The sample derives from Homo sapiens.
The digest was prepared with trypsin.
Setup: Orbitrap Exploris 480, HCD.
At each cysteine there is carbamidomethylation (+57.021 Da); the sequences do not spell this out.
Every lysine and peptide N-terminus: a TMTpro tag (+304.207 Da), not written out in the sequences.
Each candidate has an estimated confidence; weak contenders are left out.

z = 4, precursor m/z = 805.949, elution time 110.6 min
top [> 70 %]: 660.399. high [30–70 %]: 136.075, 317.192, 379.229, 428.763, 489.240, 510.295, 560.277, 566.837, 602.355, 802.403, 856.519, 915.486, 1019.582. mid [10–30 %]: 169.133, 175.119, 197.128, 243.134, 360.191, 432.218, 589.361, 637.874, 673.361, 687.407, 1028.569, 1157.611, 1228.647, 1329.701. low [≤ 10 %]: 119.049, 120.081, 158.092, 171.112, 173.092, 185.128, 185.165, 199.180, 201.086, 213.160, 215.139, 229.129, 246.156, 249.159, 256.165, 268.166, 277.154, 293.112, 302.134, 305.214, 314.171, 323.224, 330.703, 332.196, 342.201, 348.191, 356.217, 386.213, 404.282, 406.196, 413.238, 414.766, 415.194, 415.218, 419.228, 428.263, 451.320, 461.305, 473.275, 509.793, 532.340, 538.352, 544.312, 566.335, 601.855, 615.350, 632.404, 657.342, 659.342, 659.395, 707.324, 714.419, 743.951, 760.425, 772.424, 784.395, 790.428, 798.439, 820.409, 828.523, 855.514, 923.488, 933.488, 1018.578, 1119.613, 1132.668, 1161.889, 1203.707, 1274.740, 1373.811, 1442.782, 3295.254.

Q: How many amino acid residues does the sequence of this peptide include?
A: 29 residues.

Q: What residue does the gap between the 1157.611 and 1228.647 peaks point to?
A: Subtraction gives 71.036, which matches the residue mass of alanine (A) (71.037).

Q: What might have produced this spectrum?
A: VGAGAPVYLAAVLEYLTAEILELAGN[Deamidated]AAR
Certainty: 99%

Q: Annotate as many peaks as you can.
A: immonium Y (136.075) | y1-NH3 (158.092) | int PV-CO (169.133) | int AV (171.112) | int TA (173.092) | y1 (175.119) | int LA (185.128) | int VL-CO (185.165) | int PV (197.128) | int AE (201.086) | int VL (213.160) | int LT (215.139) | y2-NH3 (229.129) | int LE (243.134) | y2 (246.156) | int YL-CO (249.159) | int LAA (256.165) | int APV (268.166) | int YL (277.154) | int EY (293.112) | int TAE (302.134) | cleaved tag (305.214) | int AEI (314.171) | y3 (317.192) | int VLE (342.201) | int YLA (348.191) | int EIL (356.217) | int PVY (360.191) | b1 (404.282) | int LEY (406.196) | int AVLE (413.238) | y4-NH3 (415.194) | int LTAE (415.218) | int YLAA (419.228) | y4 (432.218) | b2 (461.305) | int PVYL (473.275) | y5 (489.240) | b3 (532.340) | int PVYLA (544.312) | y6 (560.277) | b4 (589.361) | int PVYLAA (615.350) | a5 (632.404) | b5 (660.399) | y7 (673.361) | y8-H2O (784.395) | y8 (802.403) | a7 (828.523) | b7 (856.519) | y9 (915.486) | b8 (1019.582) | y10 (1028.569) | b9 (1132.668) | y11 (1157.611) | b10 (1203.707) | y12 (1228.647) | b11 (1274.740) | y13 (1329.701) | b12 (1373.811) | y14 (1442.782)

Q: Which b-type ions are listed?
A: b1, b2, b3, b4, b5, b7, b8, b9, b10, b11 and b12.

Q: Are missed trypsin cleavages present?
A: Zero missed sites.

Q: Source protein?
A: Histone H2A type 1-B/E (H2AC4, P04908), residues 44 to 72; number of other genes with the same peptide: 9.

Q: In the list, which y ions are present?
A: y1, y2, y3, y4, y5, y6, y7, y8, y9, y10, y11, y12, y13 and y14.